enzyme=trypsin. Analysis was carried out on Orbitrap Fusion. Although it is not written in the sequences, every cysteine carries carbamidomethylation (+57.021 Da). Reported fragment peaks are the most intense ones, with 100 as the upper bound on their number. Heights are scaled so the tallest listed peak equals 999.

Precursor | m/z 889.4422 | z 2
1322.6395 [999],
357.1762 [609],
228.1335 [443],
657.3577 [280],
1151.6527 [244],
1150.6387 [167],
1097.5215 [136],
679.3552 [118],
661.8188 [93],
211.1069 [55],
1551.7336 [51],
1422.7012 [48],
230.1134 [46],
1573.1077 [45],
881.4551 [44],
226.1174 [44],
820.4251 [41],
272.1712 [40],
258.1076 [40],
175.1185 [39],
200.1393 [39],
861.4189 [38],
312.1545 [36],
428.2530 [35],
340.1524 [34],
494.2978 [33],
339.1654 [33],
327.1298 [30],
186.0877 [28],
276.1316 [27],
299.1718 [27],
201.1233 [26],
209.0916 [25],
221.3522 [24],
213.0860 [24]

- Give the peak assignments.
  {"175.1185": "y1+", "200.1393": "a2+", "211.1069": "b2-NH3+", "226.1174": "internal-PQ", "228.1335": "b2+", "230.1134": "internal-QE-CO", "258.1076": "internal-QE", "272.1712": "y2+", "339.1654": "b3-H2O+", "340.1524": "b3-NH3+", "357.1762": "b3+", "661.8188": "y11++", "679.3552": "y5+", "881.4551": "y7+", "1097.5215": "y9+", "1322.6395": "y11+"}

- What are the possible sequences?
  VQEVPQSETTPFYPR (confidence 0.99)

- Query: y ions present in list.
  y1, y2, y5, y7, y9 and y11.

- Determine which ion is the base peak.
  The identity of the m/z 1322.6395 peak is y11+: the last 11 residues (PQSETTPFYPR), charge 1+.